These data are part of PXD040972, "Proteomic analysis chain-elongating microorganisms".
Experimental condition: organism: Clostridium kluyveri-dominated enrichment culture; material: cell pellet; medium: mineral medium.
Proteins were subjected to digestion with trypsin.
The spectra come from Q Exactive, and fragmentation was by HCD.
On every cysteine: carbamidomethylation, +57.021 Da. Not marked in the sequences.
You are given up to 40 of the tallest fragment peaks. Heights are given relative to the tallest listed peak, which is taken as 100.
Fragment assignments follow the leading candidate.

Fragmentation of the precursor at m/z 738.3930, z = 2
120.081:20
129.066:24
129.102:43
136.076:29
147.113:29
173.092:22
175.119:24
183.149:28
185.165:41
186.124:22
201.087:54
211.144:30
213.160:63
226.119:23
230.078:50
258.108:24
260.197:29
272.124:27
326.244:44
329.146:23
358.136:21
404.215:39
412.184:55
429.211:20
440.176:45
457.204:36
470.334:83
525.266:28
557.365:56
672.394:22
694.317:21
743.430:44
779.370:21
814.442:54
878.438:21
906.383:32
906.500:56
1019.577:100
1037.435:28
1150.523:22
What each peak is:
y9+	1019.577
y4+	470.334
y8+	906.500
y5+	557.365
b5-NH3+	440.176
y7+	743.430
y1-H2O+	129.102
b5+	457.204
immonium Y	136.076
y2+	260.197
y1+	147.113
b2+	129.066
int DNV	329.146
y6+	672.394
b4+	358.136
a5+	429.211
Candidates, best first:
#1 GADNVLYADSPLLK: almost certain
PTMs: none | Precursor mass error: +3.2 ppm | Matched intensity: 45% | Neutral mass: 1474.771 Da | Order not shown by the fragments: G1-A2, D3-N4, P11-L12